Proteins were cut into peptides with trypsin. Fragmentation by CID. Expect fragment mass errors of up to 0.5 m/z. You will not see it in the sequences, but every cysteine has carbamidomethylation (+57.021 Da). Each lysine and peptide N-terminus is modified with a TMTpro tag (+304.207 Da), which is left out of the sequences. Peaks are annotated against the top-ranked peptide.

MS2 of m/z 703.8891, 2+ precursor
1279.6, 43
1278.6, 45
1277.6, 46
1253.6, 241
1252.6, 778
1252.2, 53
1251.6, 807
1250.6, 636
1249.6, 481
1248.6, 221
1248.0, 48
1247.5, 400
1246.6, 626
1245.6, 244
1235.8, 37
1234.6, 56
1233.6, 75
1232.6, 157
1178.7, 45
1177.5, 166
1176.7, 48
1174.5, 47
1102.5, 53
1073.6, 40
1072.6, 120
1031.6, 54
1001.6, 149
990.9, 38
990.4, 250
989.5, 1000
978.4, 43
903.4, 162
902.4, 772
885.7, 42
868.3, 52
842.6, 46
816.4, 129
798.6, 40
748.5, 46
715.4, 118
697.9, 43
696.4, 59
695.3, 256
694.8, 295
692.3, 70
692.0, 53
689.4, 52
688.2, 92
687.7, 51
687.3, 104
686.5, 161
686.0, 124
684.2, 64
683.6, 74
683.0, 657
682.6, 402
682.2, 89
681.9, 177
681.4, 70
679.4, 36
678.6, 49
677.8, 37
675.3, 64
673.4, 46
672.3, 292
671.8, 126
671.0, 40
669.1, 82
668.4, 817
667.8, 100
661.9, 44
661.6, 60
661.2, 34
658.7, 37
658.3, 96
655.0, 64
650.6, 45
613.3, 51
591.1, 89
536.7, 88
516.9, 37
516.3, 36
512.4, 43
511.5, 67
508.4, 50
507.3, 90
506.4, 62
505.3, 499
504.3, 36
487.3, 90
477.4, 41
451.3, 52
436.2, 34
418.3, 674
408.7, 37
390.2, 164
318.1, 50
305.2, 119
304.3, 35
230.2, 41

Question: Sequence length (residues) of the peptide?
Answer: The peptide is 10 residues long.

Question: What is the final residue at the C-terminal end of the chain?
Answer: R = arginine.

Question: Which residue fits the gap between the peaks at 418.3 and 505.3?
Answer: The interval measures 87.0 and matches serine (S), residue mass 87.0.

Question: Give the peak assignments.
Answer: 591.1 -> y5, 692.3 -> y6 +T, 902.4 -> y8 +PL, 989.5 -> y9 +S, 418.3 -> b1 +L, 505.3 -> b2 +S, 715.4 -> b4 +PL, 816.4 -> b5 +T, 1001.6 -> b7 +GQ, 1072.6 -> b8 +A, 1232.6 -> b9 +C, 318.1 -> y2-NH3, 675.3 -> y6-NH3, 487.3 -> b2-H2O, 798.6 -> b5-H2O, 390.2 -> a1, 477.4 -> a2, 694.8 -> p-H2O++, 506.4 -> b2 M+1, 903.4 -> y8 M+1, 990.4 -> y9 M+1, 1073.6 -> b8 M+1, 1233.6 -> b9 M+1

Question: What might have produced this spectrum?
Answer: LSPLTGQACR - near certain

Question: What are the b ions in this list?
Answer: b1, b2, b4, b5, b7, b8 and b9.

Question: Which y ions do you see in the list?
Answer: y5, y6, y8 and y9.